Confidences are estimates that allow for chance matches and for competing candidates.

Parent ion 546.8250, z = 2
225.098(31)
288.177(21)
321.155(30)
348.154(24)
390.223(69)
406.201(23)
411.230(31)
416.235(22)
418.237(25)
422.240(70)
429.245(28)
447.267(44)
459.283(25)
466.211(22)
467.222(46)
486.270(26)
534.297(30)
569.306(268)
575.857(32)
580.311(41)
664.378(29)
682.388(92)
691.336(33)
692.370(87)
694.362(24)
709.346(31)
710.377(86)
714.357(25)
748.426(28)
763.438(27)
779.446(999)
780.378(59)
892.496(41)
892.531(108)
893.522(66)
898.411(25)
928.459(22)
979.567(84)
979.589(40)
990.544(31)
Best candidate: LSLPIFAGFK (confidence 50%); alternatively LSLPLFAGFK (confidence 50%)
These differ only by I and L, which have the same mass.
Observed mass: 1091.635 Da
Assigned peaks (top candidate): 390.223 y7++; 422.240 y4+; 486.270 internal PIFAG; 569.306 y5+; 682.388 y6+; 779.446 y7+; 892.531 y8+; 979.567 y9+

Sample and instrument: The material is from Flavobacterium johnsoniae. Sample details: medium: CYE medium. Digestion of the proteins employed trypsin. Run on timsTOF Pro.